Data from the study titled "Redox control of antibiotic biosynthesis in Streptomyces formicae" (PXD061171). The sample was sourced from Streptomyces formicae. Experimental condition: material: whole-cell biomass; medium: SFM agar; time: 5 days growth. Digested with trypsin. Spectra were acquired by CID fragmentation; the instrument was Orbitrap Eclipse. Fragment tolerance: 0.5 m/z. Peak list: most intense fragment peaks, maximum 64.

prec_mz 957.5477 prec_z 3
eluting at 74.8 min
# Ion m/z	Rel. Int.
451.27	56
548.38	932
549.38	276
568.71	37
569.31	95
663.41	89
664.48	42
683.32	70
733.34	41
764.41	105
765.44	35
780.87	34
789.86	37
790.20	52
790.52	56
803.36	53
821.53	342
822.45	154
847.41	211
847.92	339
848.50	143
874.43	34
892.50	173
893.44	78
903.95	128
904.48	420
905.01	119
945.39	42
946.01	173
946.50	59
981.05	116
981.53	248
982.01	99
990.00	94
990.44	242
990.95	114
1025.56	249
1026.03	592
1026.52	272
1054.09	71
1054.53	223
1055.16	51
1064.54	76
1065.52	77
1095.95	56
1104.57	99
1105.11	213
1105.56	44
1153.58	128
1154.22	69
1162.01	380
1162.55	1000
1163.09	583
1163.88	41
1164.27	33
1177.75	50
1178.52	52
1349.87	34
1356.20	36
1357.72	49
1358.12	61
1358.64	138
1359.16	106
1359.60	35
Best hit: (+304.21)-NLGK(+304.21)DEVTLDLTAAGTDPK(+304.21)
Confidence: confident, 99%
Other candidates: none
Calculated monoisotopic mass: 2869.6218 Da
Mass error: -0.2 ppm
Bonds covered: 10 of 18
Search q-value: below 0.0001
Neutral mass: 2869.621 Da
Fragment ions:
| m/z | ion |
|---|---|
| 1162.55 | b17²⁺ |
| 548.38 | y2 |
| 1026.03 | b14²⁺ |
| 904.48 | b11²⁺ |
| 821.53 | y5 |
| 847.92 | b10²⁺ |
| 549.38 | y2+i |
| 990.44 | b13²⁺ |
| 1054.53 | b15²⁺ |
| 1105.11 | b16²⁺ |
| 892.50 | y6 |
| 946.01 | b12-NH3²⁺ or b12-H2O²⁺ |
| 822.45 | y5+i |
| 1153.58 | b17-NH3²⁺ or b17-H2O²⁺ |
| 981.05 | b13-H2O²⁺ |
| 764.41 | y4 |
| 569.31 | b5²⁺ |
| 663.41 | y3 |
| 893.44 | y6+i |
| 1064.54 | y8 |
| 451.27 | y1 |
| 790.20 | b9²⁺ |
| 1177.75 | y9 |
| 664.48 | y3+i |
| 765.44 | y4+i |
| 874.43 | y6-H2O |